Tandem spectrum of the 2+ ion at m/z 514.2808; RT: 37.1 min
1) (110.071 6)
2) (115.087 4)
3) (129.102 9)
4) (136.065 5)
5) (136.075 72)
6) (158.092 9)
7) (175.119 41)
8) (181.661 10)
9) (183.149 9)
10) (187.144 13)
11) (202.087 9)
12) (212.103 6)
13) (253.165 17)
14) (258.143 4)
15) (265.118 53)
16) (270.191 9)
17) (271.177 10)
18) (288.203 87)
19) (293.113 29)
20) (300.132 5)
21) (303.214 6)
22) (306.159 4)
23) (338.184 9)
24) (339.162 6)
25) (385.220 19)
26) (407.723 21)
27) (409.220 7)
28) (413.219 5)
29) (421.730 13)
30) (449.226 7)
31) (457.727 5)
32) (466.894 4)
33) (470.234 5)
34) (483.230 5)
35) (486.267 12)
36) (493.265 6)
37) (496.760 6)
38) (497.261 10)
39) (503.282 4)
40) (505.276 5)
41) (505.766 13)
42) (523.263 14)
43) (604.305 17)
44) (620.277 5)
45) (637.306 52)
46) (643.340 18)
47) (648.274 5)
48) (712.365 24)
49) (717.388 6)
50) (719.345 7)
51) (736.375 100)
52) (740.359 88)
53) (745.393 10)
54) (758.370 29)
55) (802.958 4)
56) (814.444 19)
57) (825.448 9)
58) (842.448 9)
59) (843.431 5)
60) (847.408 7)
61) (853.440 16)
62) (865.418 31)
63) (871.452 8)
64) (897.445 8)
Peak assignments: y1 +R (175.119), y2 +L (288.203), y5 +EPE (643.340), y6 +D (758.370), b2 +LR (270.191), b3 +D (385.220), b5++ +EP (306.159), b6 +E (740.359), b7 +L (853.440), y1-NH3 (158.092), y2-NH3 (271.177), y7-NH3 (897.445), y7-NH3++ (449.226), b2-NH3 (253.165), a6 (712.365), a7 (825.448), precursor-H2O++ (505.276), precursor-NH3++ (505.766)
Candidates, best first:
1. LRDEPELR [confident, 99%]
Modifications: none
Molecular formula: C43H74N14O15
Mass error: +1.2 ppm
Share of listed intensity explained: 39%
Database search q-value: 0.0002
Species: Mycobacterium tuberculosis
Order taken from the database: L1-R2, E4-P5
Probably co-isolated: YEVNNAYR, charge 2, m/z 514.74; its peaks: b2 (293.113), y2 (338.184), y3 (409.220), y4 (523.263), y5 (637.306), y6 (736.375), y7 (865.418)

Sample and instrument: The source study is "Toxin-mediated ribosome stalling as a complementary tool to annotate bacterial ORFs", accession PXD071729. The specimen is from Mycobacterium tuberculosis H37Rv. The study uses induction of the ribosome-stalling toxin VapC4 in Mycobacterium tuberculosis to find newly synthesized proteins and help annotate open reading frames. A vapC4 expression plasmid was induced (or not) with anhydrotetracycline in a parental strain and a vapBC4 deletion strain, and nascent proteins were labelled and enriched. Proteins were proteolysed with trypsin. Which instrument? Orbitrap Eclipse.